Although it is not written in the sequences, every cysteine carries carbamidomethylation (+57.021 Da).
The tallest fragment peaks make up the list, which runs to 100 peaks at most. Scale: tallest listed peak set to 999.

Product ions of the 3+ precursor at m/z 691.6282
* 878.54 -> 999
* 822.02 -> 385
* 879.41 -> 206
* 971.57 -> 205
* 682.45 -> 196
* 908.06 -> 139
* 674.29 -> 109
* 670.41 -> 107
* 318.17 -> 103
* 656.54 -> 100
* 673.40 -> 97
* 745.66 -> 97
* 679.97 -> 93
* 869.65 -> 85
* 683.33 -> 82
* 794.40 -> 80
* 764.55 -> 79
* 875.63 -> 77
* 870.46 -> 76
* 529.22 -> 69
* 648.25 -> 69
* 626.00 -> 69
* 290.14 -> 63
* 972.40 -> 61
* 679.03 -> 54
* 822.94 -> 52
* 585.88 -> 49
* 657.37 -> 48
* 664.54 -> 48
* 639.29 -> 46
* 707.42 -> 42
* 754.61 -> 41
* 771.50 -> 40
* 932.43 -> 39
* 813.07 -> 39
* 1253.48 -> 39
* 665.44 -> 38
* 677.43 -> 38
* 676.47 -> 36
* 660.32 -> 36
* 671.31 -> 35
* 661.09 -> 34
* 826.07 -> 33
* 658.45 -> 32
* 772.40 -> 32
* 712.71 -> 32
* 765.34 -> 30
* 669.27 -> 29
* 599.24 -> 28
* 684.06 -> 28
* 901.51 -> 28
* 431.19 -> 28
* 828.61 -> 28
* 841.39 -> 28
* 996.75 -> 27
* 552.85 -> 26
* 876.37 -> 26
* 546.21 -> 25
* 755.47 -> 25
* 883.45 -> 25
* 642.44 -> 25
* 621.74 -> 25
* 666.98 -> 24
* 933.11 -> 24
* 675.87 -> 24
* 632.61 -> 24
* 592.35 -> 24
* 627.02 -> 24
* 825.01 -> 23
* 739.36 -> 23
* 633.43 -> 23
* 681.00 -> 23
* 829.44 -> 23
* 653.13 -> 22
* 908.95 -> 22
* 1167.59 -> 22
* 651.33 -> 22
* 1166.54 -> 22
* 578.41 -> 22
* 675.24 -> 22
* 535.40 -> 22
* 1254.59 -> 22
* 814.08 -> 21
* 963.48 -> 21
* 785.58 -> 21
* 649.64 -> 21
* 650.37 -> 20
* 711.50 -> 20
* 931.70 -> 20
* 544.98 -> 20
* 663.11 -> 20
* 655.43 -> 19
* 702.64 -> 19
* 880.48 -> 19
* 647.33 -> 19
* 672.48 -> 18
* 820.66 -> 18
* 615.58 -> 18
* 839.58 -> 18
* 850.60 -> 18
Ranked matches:
1. MWLDNTENDLNQGDDHR	99%
Formula: C84H125N27O33S | Theoretical neutral mass: 2071.8654 Da | Cleavages seen: 8 of 16 | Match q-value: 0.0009 | Measured neutral mass: 2071.863 Da
Matched peaks: 599.24 y5; 841.39 y7; 656.54 y11 2+; 822.02 y14 2+; 878.54 y15 2+; 971.57 y16 2+; 318.17 b2; 431.19 b3; 546.21 b4; 660.32 b5; 869.65 y15-H2O 2+; 290.14 a2

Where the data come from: The sample derives from Magallana gigas. Conditions of this sample: material: gill mitochondria; extract: phosphoprotein-enriched mitochondrial proteins. Digestion enzyme: trypsin. The fragment scans are low resolution (about ±0.5 m/z).